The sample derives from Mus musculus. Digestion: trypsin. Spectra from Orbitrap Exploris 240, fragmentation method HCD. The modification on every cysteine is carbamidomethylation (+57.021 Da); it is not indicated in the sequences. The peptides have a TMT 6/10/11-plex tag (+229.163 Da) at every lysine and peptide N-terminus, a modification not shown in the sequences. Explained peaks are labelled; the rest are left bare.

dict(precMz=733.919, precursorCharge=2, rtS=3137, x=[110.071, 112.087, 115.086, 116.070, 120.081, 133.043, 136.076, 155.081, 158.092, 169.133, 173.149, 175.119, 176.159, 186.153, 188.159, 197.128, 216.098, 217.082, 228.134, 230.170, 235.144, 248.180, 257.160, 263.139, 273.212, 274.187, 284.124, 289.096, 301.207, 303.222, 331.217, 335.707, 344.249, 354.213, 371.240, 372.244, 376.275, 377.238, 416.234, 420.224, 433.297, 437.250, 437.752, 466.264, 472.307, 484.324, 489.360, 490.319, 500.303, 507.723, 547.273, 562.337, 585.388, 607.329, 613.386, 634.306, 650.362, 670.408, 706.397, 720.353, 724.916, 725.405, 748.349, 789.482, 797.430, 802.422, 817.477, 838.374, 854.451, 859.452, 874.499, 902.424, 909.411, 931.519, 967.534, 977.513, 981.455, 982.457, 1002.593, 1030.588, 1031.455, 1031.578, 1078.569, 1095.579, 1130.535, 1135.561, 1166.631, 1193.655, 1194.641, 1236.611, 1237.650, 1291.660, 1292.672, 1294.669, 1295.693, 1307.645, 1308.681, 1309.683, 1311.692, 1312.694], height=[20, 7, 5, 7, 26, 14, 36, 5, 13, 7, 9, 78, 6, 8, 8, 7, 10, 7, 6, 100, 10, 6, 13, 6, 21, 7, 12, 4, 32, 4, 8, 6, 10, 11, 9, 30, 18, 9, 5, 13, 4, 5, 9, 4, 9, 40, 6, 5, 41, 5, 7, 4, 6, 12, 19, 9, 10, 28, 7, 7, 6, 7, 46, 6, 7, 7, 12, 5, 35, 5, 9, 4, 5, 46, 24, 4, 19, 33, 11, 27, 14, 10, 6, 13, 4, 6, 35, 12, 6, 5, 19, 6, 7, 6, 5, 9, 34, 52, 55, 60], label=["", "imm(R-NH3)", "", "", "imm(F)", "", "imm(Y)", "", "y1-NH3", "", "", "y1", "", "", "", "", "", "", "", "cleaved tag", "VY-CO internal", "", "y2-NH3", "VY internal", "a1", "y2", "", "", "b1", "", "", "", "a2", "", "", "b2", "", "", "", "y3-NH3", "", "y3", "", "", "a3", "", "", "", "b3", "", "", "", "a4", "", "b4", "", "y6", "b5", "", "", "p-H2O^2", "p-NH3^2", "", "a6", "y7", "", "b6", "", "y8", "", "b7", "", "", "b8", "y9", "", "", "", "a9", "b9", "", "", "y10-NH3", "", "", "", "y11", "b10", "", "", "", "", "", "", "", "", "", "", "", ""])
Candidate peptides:
- AAQLGFGGVYVR (prob. 0.99)
Elemental formula: C65[13C]4H108N17[15N]O17
Calculated mass: 1465.8244 Da
Share of listed intensity explained: 50%
Cleavages seen: 11 of 11
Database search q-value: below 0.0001
Protein match: Isobutyryl-CoA dehydrogenase, mitochondrial (Acad8, Q9D7B6)
Location: 79-90
Taxon: Mus musculus
Order not fixed by the main ion series: none